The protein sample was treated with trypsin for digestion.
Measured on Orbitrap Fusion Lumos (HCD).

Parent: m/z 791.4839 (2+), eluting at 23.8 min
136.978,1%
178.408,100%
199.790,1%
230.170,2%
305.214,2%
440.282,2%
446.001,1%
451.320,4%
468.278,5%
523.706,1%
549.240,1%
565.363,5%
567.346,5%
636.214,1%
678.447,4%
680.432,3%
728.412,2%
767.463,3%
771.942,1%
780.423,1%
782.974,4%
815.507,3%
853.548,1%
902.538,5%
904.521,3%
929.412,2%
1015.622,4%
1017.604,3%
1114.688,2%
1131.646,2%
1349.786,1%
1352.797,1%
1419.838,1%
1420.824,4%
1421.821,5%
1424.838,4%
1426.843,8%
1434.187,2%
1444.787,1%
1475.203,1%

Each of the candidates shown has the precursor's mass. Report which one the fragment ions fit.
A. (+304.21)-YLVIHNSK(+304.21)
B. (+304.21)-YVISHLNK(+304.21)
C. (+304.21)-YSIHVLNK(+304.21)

It's B: (+304.21)-YVISHLNK(+304.21). How many b and y ions does each candidate match? 6 for A, 14 for B and 8 for C.

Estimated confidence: near certain
What each peak is: 305.214 tag ion, 440.282 a1, 451.320 y1, 468.278 b1, 565.363 y2, 567.346 b2, 678.447 y3, 680.432 b3, 767.463 b4, 782.974 parent-NH3 2+, 815.507 y4, 902.538 y5, 904.521 b5, 1015.622 y6, 1017.604 b6, 1114.688 y7, 1131.646 b7